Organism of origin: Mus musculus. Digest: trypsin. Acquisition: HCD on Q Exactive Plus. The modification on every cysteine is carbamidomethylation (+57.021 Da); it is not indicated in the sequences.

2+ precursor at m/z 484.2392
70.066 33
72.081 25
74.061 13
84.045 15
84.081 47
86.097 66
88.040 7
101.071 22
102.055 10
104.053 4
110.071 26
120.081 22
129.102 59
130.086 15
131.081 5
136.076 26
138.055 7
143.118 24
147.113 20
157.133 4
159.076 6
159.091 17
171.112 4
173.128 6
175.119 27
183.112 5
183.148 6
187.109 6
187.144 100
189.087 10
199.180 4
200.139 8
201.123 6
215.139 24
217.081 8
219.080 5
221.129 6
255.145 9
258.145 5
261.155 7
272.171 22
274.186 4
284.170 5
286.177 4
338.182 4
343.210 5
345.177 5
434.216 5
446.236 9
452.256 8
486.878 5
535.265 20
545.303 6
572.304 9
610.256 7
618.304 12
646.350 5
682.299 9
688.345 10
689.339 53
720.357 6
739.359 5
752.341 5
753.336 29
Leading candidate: TLAM(+15.99)TMQR (high, 99%)
Elemental formula: C38H70N12O13S2
Share of listed intensity explained: 42%
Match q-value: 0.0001
Protein match: Phosphatase and actin regulator 1 (Phactr1, Q2M3X8)
Protein positions: 319-326
Matched peaks: 74.061 = a1; 84.045 = imm Q-NH3; 86.097 = imm L/I; 101.071 = imm Q; 104.053 = imm M; 175.119 = y1; 187.144 = a2; 215.139 = b2; 286.177 = b3; 434.216 = y3; 535.265 = y4; 618.304 = y5-CH4SO; 682.299 = y5; 689.339 = y6-CH4SO; 753.336 = y6